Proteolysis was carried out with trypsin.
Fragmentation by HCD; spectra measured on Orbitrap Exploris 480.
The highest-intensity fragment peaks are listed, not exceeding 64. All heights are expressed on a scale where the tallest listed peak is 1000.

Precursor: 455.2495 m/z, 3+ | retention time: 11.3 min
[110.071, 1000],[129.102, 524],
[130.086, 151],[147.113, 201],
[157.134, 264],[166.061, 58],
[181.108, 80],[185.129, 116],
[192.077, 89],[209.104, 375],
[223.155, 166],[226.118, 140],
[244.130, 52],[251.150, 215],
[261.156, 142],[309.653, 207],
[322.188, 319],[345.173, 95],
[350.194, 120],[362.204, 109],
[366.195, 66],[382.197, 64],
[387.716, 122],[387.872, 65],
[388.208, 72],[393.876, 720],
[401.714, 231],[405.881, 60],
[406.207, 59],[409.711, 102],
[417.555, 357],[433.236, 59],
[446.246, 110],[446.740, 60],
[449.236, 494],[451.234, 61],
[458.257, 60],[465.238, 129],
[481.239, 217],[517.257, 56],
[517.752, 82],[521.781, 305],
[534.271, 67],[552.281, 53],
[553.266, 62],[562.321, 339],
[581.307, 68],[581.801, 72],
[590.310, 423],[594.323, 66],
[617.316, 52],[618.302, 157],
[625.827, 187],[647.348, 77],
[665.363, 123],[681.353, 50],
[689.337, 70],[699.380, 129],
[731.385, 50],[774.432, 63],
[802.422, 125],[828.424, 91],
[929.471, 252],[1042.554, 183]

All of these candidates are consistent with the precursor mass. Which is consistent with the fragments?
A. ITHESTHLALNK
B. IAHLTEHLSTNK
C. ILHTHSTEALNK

The answer is B. Totals of matched b and y ions: 4 for A, 20 for B and 3 for C.

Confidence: 0.99
Assignments: 110.071 [immonium H] | 129.102 [y1-H2O] | 130.086 [y1-NH3] | 147.113 [y1] | 157.134 [a2] | 181.108 [int AH-CO] | 185.129 [b2] | 209.104 [int AH] | 223.155 [int HL-CO] | 244.130 [y2-NH3] | 251.150 [int HL] | 261.156 [y2] | 322.188 [b3] | 350.194 [y6²⁺] | 362.204 [y3] | 393.876 [y10³⁺] | 401.714 [b7²⁺] | 417.555 [y11³⁺] | 449.236 [y4] | 458.257 [b8²⁺] | 465.238 [y8²⁺] | 481.239 [int HLTE] | 521.781 [y9²⁺] | 562.321 [y5] | 581.307 [y10-H2O²⁺] | 581.801 [y10-NH3²⁺] | 590.310 [y10²⁺] | 617.316 [y11-NH3²⁺] | 625.827 [y11²⁺] | 647.348 [b6-H2O] | 665.363 [b6] | 699.380 [y6] | 774.432 [a7] | 802.422 [b7] | 828.424 [y7] | 929.471 [y8] | 1042.554 [y9]